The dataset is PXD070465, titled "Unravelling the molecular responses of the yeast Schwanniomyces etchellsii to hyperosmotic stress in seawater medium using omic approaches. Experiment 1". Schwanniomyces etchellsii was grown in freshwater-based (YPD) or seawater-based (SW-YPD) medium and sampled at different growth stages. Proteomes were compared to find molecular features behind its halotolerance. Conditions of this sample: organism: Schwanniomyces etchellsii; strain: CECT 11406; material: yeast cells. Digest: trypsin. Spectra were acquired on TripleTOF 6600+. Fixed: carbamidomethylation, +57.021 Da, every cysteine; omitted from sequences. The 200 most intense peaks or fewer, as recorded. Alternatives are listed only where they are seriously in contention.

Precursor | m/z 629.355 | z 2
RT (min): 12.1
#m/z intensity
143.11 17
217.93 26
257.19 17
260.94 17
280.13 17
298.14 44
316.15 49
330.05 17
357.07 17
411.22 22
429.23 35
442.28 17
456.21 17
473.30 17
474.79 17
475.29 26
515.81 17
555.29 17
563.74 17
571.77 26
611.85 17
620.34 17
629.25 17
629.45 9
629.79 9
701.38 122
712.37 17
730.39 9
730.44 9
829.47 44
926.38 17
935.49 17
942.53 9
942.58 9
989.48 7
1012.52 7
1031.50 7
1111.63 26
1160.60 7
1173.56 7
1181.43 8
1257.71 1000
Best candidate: LSDIQAAADIIK - low
Observed mass: 1256.695 Da
Peak labels: 1257.71 [precursor]; 316.15 [b3]; 298.14 [b3-H2O]; 829.47 [y8]; 429.23 [b4]; 411.22 [b4-H2O]; 620.34 [precursor-H2O(2+)]